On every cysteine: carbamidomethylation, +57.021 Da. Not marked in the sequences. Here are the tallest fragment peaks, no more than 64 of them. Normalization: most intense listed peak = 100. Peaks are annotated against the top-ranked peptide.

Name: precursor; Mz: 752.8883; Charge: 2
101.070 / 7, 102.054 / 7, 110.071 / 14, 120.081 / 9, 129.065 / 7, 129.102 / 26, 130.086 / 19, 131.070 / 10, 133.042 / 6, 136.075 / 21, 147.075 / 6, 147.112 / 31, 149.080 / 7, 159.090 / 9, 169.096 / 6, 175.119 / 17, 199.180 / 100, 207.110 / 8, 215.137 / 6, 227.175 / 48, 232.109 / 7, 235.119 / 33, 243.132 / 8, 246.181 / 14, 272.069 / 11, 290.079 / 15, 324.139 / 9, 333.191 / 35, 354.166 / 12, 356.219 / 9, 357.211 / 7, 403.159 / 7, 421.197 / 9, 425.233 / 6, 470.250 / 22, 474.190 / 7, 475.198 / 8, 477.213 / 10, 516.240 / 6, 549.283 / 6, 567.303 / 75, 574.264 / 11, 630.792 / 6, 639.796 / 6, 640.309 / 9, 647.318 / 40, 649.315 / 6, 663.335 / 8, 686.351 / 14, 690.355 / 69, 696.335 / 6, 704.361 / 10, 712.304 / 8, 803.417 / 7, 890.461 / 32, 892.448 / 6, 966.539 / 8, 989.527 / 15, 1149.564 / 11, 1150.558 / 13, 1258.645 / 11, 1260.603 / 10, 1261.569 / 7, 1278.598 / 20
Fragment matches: 147.112 y1, 333.191 y2, 470.250 y3, 567.303 y4, 704.361 y5, 890.461 y7, 989.527 y8, 1149.564 y9, 1278.598 y10, 639.796 y10^2+, 227.175 b2, 356.219 b3, 516.240 b4, 129.102 y1-H2O, 130.086 y1-NH3, 1260.603 y10-H2O, 1261.569 y10-NH3, 630.792 y10-H2O^2+, 199.180 a2, 215.137 internal IE-CO, 235.119 internal HP, 243.132 internal IE, 272.069 internal EC-H2O, 290.079 internal EC, 421.197 internal PHW, 102.054 immonium E, 110.071 immonium H, 133.042 immonium C(cam), 159.090 immonium W, 1150.558 y9 isotope
Assignment: IIECVSVHPHWK
Posterior probability: 99%
Mods: only the fixed ones
Formula: C69H105N19O17S
Theoretical neutral mass: 1503.7657 Da
Share of listed intensity explained: 61%
Bond coverage: 9 of 11
From protein: TELO2-interacting protein 1 homolog (TTI1, O43156)
Species: Homo sapiens
Residues the ladder does not order: S6-V7

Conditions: This one is from Homo sapiens. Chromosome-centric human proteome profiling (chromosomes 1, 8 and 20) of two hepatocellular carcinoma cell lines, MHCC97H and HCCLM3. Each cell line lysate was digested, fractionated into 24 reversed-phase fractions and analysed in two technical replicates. Recorded for this sample: run type: fraction series; strain: MHCC97H; material: cells; health: hepatocellular carcinoma; method: Q Exactive, data-dependent LC-MS/MS. Precursor fragmentation: HCD.